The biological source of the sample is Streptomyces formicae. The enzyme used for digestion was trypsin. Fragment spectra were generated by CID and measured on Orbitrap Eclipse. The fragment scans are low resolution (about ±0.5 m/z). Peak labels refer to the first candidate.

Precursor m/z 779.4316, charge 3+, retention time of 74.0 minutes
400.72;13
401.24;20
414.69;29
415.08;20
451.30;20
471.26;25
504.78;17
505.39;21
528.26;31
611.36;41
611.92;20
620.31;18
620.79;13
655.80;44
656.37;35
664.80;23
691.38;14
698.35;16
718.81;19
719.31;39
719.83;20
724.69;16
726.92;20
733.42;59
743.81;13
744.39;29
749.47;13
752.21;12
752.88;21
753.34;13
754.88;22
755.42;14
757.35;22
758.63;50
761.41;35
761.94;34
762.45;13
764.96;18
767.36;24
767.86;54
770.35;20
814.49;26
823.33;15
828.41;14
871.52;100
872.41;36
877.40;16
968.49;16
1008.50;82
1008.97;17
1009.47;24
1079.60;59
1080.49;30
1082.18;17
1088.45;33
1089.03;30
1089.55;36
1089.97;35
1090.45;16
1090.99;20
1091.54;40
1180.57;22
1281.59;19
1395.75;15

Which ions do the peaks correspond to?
{"y3 +LLR": 401.24, "y7": 757.35, "y8 +G": 814.49, "y9 +G": 871.52, "y10 +H": 1008.50, "y10²⁺": 504.78, "y11 +A": 1079.60, "y12 +T": 1180.57, "y13 +T": 1281.59, "y14 +N": 1395.75, "y14²⁺": 698.35, "y15²⁺ +I": 754.88, "y16²⁺ +H": 823.33, "y17³⁺ +W": 611.36, "b2 +(tmtpro)-TV": 505.39, "b3 +W": 691.38, "b4 +H": 828.41, "b4²⁺": 414.69, "b5²⁺ +I": 471.26, "b6²⁺ +N": 528.26, "b9²⁺ +TTA": 664.80, "b10²⁺ +H": 733.42, "b11²⁺ +G": 761.94, "b16²⁺": 968.49, "b11-H2O²⁺": 752.88, "y9 isotope": 872.41, "y11 isotope": 1080.49}

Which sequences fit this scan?
* (tmtpro)-TVWHINTTAHGGGVAELLR (0.99)